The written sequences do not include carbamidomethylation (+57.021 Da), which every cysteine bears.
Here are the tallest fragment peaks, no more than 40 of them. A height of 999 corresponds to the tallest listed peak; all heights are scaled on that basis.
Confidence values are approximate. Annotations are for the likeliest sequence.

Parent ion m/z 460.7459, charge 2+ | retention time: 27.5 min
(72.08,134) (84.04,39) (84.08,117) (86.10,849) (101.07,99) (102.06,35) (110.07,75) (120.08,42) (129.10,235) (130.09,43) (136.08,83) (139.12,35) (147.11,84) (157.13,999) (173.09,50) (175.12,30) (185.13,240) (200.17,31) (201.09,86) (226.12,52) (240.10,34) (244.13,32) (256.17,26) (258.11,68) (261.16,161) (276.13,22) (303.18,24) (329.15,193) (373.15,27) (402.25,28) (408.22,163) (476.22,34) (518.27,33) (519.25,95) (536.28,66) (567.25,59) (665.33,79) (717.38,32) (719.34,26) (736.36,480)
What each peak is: {"84.04": "imm E-H2O", "84.08": "imm K-NH3", "86.10": "imm L/I", "101.07": "imm Q", "102.06": "imm E", "120.08": "imm F", "129.10": "y(1)-H2O", "130.09": "y(1)-NH3", "147.11": "y(1)", "157.13": "a(2)", "173.09": "int. AE-CO", "185.13": "b(2)", "201.09": "int. AE", "240.10": "int. EQ-H2O", "244.13": "y(2)-NH3", "256.17": "b(3)", "258.11": "int. EQ", "261.16": "y(2)", "276.13": "int. QF", "329.15": "int. AEQ", "408.22": "y(3)", "476.22": "int. AEQF", "518.27": "y(4)-H2O", "519.25": "y(4)-NH3", "536.28": "y(4)", "665.33": "y(5)", "719.34": "y(6)-NH3", "736.36": "y(6)"}
Ranked matches:
  AIAEQFNK: 0.99
Modifications: none; Theoretical neutral mass: 919.4763 Da; Intensity explained: 88%; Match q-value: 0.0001

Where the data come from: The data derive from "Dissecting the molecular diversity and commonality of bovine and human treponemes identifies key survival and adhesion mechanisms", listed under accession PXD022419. Conditions of this sample: organism: Treponema phagedenis; material: cell pellet. The peptides result from digestion with trypsin. The instrument used was Q Exactive.